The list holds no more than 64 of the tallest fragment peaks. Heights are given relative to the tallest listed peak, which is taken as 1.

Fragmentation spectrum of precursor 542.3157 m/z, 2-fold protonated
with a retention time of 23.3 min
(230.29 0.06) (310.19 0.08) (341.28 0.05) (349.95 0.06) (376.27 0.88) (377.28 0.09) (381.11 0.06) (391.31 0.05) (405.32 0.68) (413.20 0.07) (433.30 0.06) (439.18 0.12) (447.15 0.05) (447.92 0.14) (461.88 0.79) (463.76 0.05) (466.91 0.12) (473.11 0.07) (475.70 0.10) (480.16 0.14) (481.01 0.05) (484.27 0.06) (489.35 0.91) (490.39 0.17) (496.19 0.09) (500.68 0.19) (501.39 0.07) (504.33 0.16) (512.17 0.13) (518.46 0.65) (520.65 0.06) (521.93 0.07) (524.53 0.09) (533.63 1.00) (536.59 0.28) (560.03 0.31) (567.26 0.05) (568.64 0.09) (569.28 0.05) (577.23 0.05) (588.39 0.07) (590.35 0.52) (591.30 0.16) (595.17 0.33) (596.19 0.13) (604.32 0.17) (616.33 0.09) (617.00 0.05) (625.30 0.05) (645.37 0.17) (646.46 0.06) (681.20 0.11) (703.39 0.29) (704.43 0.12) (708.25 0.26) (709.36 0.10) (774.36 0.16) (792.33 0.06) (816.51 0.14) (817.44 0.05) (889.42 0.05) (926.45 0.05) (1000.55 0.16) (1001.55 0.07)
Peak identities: 376.27: y1, 604.32: y3, 703.39: y4, 381.11: b4, 480.16: b5, 708.25: b7, 926.45: y7-H2O, 533.63: p-H2O++, 377.28: y1 iso1, 481.01: b5 iso1, 704.43: y4 iso1, 709.36: b7 iso1
What it could be:
#1 (ac)-PGSPVEVK(tmt) (confidence 0.65)
Measured neutral mass: 1082.617 Da

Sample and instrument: The sample derives from Homo sapiens. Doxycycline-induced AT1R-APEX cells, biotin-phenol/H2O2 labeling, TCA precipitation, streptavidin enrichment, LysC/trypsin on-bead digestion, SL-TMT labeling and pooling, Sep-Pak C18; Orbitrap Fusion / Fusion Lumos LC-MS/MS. Conditions of this sample: material: cells (streptavidin-enriched proximity-labeled proteins); genotype: doxycycline-inducible AT1R-APEX overexpression; extract: biotin-streptavidin enrichment; method: TMT multiplexed labeling, Orbitrap. Proteins were subjected to digestion with trypsin. Fragmentation by CID. Low-resolution MS/MS; allow 0.5 m/z on fragment masses.